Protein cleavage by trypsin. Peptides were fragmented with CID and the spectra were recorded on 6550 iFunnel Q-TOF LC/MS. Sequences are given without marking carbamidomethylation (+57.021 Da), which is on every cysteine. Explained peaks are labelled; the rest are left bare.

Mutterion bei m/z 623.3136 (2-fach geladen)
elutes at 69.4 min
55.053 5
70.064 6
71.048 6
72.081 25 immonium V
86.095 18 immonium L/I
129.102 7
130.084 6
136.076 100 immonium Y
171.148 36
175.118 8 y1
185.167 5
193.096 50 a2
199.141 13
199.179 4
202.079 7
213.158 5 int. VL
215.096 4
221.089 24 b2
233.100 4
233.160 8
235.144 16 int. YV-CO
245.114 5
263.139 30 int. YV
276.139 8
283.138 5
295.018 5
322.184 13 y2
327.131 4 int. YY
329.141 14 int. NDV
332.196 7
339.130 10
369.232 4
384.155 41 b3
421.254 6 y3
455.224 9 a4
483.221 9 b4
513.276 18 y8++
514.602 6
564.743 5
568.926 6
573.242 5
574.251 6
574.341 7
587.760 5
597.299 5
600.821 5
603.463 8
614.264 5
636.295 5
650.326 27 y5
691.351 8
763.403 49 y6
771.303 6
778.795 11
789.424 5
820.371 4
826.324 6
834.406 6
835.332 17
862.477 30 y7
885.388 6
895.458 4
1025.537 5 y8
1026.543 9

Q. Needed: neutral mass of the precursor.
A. 1244.613 Da, which is the difference m/z − 1.00728 multiplied by 2.

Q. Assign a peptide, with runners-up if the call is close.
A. GYYVLNDVFR
Estimated confidence: 0.90